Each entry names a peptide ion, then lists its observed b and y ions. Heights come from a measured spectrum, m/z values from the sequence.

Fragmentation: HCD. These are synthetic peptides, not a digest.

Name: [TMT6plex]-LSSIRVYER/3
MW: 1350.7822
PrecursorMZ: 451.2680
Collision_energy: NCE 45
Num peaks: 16
175.12 100 y1
304.16 12 y2
343.25 40 b1
361.70 2 y5^2
393.76 32 b5^2
418.24 2 y6^2
430.29 53 b2
443.29 3 b6^2
461.76 2 y7^2
467.22 31 y3
505.27 5 y8^2
517.32 61 b3
524.82 2 b7^2
566.29 35 y4
589.34 2 b8^2
630.40 11 b4

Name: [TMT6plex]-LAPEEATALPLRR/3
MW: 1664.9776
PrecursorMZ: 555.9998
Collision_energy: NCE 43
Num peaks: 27
166.11 1 y2^2
175.12 63 y1
271.18 21 y4^2
327.72 6 y5^2
331.22 3 y2
343.25 35 b1
363.24 3 y6^2
413.77 5 y7^2
414.29 100 b2
444.30 2 y3
449.29 11 y8^2
511.34 3 b3
513.81 8 y9^2
541.36 30 y4
578.33 2 y10^2
626.85 21 y11^2
640.39 57 b4
654.44 5 y5
662.37 11 y12^2
725.48 6 y6
746.44 3 b12^2
769.43 44 b5
826.53 5 y7
840.47 15 b6
941.51 6 b7
1012.55 4 b8
1026.61 2 y9

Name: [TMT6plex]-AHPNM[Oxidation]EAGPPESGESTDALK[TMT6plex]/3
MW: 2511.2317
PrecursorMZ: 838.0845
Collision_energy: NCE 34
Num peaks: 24
301.21 22 b1
325.18 9 b4^2
376.28 51 y1
398.70 14 b5^2
438.27 100 b2
463.22 33 b6^2
489.36 28 y2
498.74 13 b7^2
527.25 41 b8^2
560.40 56 y3
575.78 28 b9^2
649.36 10 b4
675.42 27 y4
681.85 22 y11^2
688.83 10 b11^2
730.38 87 y12^2
776.47 23 y5
863.50 30 y6
996.48 33 b7
1049.57 15 y8
1053.50 47 b8
1136.60 30 y9
1362.69 36 y11
1516.77 8 y13

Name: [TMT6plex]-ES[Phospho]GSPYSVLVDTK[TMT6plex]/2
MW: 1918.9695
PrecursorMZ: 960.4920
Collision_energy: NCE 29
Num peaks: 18
359.21 23 b1
376.28 42 y1
477.32 100 y2
526.21 21 b2
583.23 4 b3
592.35 33 y3
670.26 25 b4
691.42 16 y4
804.50 28 y5
903.57 11 y6
930.38 7 b6
990.60 14 y7
1229.57 5 b9
1250.72 48 y9
1328.63 6 b10
1394.77 22 y11
1443.66 15 b11
1561.77 6 y12

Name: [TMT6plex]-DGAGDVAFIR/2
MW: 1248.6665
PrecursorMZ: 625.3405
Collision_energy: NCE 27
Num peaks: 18
175.12 36 y1
288.20 3 y2
345.20 24 b1
402.22 3 b2
435.27 2 y3
473.26 6 b3
506.31 4 y4
530.28 2 b4
605.38 90 y5
645.30 100 b5
720.40 2 y6
744.37 14 b6
777.43 5 y7
815.41 38 b7
848.46 4 y8
905.48 26 y9
962.48 34 b8
1075.56 16 b9

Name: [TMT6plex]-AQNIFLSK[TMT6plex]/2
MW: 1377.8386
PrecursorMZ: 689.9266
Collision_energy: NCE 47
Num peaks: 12
301.21 69 b1
376.28 26 y1
429.27 58 b2
463.31 36 y2
543.31 100 b3
576.39 17 y3
656.39 31 b4
723.46 16 y4
803.46 17 b5
836.54 3 y5
916.55 4 b6
950.59 1 y6

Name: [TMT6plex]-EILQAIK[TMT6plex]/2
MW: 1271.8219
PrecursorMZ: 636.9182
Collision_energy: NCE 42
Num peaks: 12
359.21 100 b1
376.28 52 y1
472.30 43 b2
489.36 19 y2
560.40 19 y3
585.38 24 b3
688.46 10 y4
713.44 23 b4
784.48 16 b5
801.54 8 y5
897.56 4 b6
914.62 4 y6

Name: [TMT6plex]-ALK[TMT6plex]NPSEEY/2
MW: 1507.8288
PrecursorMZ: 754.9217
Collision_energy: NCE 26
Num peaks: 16
182.08 2 y1
301.21 11 b1
414.29 7 b2
443.30 31 b4^2
491.83 5 b5^2
535.34 23 b6^2
599.86 73 b7^2
624.25 10 y5
664.38 100 b8^2
738.29 3 y6
771.55 7 b3
885.59 11 b4
1069.68 1 b6
1095.55 5 y7
1198.72 1 b7
1208.64 6 y8

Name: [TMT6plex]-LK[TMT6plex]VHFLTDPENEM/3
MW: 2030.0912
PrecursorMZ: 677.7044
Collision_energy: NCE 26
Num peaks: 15
150.06 11 y1
279.10 6 y2
393.14 9 y3
400.29 1 b3^2
468.82 8 b4^2
542.36 9 b5^2
598.90 14 b6^2
619.24 12 y5
649.42 12 b7^2
706.94 100 b8^2
734.27 1 y6
755.46 2 b9^2
819.98 34 b10^2
877.01 21 b11^2
941.53 7 b12^2

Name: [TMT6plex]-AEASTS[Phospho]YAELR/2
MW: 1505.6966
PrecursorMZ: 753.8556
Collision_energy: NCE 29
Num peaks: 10
175.12 50 y1
288.20 100 y2
301.21 22 b1
417.25 9 y3
430.25 30 b2
501.29 18 b3
588.32 14 b4
651.35 35 y5
689.37 10 b5
1219.51 9 b9